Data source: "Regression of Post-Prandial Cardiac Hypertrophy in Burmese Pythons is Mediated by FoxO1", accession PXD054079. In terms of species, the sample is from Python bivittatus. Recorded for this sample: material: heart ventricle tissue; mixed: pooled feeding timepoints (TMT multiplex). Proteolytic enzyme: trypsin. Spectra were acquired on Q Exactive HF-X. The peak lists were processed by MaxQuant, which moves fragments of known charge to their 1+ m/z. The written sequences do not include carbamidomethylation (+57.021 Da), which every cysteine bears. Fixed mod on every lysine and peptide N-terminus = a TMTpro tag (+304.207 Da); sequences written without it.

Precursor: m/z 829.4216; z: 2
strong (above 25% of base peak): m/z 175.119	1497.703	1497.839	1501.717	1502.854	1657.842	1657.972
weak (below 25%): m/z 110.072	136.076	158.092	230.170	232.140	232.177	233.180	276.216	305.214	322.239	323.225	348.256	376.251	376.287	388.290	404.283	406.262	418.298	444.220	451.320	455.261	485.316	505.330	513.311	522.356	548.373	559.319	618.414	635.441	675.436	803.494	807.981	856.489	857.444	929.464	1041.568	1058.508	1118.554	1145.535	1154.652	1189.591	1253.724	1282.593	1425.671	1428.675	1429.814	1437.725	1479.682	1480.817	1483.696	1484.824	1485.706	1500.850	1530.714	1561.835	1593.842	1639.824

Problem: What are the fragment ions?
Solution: y1 at 175.119; y7 at 929.464; y8 at 1058.508; y9 at 1145.535; y10 at 1282.593; b1 at 376.251; b2 at 513.311; b5 at 857.444; b7 at 1118.554; b8 at 1189.591; y1-NH3 at 158.092; a1 at 348.256; a2 at 485.316; precursor at 1657.842; Imm-H at 110.072; cleaved tag at 305.214

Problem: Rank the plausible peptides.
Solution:
1. AHSEQFNAFFR: 99%